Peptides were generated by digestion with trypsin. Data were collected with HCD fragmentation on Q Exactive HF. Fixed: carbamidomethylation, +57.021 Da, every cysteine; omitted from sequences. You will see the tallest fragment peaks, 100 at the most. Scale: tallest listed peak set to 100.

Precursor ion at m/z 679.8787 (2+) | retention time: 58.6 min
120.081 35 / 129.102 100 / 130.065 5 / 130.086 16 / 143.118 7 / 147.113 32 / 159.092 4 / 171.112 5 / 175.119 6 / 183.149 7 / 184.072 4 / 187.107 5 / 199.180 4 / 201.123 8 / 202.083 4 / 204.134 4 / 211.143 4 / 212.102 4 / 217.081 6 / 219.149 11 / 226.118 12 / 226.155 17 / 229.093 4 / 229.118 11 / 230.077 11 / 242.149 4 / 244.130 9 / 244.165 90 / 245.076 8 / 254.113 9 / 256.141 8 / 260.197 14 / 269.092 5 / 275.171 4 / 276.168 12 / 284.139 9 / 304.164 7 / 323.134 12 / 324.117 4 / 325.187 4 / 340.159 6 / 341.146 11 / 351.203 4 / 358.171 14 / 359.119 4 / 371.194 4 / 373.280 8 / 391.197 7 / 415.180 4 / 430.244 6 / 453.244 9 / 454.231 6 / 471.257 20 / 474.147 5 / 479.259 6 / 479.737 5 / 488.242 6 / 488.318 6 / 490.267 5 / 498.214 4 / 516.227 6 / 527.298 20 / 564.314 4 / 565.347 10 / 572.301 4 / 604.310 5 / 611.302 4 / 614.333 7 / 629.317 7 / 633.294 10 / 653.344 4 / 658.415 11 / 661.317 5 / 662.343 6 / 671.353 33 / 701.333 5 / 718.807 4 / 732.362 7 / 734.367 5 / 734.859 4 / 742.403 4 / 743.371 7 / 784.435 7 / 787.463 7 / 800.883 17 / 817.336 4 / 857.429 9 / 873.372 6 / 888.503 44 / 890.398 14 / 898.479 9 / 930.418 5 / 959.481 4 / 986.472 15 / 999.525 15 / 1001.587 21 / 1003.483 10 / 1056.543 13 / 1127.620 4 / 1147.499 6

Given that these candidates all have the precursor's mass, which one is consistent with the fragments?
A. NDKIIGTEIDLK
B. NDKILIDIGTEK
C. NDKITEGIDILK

The answer is NDKITEGIDILK, option C. b and y ion matches: 9 for A, 8 for B and 14 for C.

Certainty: almost certain
Fragment matches: 129.102 is y1-H2O, 130.086 is y1-NH3, 147.113 is y1, 202.083 is a2, 230.077 is b2, 260.197 is y2, 340.159 is b3-H2O, 341.146 is b3-NH3, 358.171 is b3, 373.280 is y3, 415.180 is internal-EGID, 453.244 is b4-H2O, 454.231 is b4-NH3, 471.257 is b4, 565.347 is y10^2, 572.301 is b5, 614.333 is y11-NH3^2, 658.415 is y6, 701.333 is b6, 787.463 is y7, 888.503 is y8, 986.472 is b9, 1001.587 is y9
Likely co-fragmented peptide: FKDVNNDGIIDENDKTNIGSPWPK (4+, m/z 679.83): 244.165 is y2, 276.168 is b2, 391.197 is b3, 430.244 is y3, 490.267 is b4, 527.298 is y4, 604.310 is b5, 671.353 is y6, 784.435 is y7, 890.398 is b8, 898.479 is y8, 999.525 is y9, 1003.483 is b9, 1127.620 is y10